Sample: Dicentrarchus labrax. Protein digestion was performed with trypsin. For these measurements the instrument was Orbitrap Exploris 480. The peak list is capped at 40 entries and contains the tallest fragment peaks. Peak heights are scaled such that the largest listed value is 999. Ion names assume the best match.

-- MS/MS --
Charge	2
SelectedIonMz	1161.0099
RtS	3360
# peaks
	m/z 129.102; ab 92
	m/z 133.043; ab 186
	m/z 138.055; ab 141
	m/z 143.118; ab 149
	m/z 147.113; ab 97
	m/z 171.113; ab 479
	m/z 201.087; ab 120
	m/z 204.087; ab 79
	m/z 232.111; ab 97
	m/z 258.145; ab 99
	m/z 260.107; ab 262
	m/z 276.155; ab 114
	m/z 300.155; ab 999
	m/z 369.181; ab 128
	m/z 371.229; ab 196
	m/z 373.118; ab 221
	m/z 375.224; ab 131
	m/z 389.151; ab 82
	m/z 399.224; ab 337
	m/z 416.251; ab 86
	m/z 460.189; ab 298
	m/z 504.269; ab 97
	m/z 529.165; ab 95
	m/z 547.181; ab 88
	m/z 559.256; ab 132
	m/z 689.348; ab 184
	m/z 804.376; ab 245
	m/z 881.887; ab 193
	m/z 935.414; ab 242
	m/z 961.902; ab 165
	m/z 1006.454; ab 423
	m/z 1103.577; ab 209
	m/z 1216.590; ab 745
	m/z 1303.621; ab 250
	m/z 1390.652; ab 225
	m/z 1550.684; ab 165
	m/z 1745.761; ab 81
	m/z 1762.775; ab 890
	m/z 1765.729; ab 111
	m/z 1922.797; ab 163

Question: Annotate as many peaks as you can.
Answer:
147.113  y1 +K
276.155  y2 +Q(deam)
375.224  y3 +V
504.269  y4 +E
689.348  y6 +NA
804.376  y7 +D
935.414  y8 +M
1006.454  y9 +A
1216.590  y11 +PI
1303.621  y12 +S
1390.652  y13 +S
1550.684  y14 +C(cam)
1762.775  y16 +PD
881.887  y16++
1922.797  y17 +C(cam)
961.902  y17++
171.113  b2 +VA
300.155  b3 +E
399.224  b4 +V
559.256  b5 +C(cam)
129.102  y1-H2O
258.145  y2-H2O
143.118  a2
371.229  a4
201.087  int(AE)
232.111  int(VC(cam)-CO)
260.107  int(VC(cam))
373.118  int(C(cam)PD)
389.151  int(EVC(cam))
460.189  int(AEVC(cam))
547.181  int(PDC(cam)SS)
133.043  imm C(cam)

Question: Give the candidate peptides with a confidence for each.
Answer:
1. VAEVC(cam)PDC(cam)SSPIAMDNAEVQ(deam)K (0.99)